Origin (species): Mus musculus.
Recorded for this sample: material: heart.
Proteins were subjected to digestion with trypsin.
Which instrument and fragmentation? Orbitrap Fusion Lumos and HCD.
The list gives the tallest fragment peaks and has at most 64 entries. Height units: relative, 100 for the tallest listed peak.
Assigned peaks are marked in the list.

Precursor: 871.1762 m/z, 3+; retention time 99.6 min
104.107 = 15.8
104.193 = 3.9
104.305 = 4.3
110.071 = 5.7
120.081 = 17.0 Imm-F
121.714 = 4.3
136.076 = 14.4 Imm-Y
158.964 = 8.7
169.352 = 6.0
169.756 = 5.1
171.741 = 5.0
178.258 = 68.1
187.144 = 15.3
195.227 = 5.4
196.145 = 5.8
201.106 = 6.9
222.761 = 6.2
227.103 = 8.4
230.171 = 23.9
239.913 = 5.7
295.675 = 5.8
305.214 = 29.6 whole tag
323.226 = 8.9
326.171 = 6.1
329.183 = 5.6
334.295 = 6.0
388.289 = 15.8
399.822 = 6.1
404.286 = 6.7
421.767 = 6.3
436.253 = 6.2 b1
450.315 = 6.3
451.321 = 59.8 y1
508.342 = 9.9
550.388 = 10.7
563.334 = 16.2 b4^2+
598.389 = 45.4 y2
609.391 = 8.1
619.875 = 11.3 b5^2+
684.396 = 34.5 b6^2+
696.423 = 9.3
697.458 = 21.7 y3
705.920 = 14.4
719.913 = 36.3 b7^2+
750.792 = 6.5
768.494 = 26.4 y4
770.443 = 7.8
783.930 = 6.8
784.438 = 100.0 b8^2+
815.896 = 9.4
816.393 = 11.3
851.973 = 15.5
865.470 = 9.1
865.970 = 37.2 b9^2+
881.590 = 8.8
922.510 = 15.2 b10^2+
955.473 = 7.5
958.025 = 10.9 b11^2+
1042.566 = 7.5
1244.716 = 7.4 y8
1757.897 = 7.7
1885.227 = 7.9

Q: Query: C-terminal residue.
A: Lysine (K)

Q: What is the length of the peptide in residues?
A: Residues: 14.

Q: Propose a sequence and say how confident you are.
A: (+304.21)-MK(+304.21)QELEAEYLAVFK(+304.21)
Match confidence: confident
Other possibilities: n/a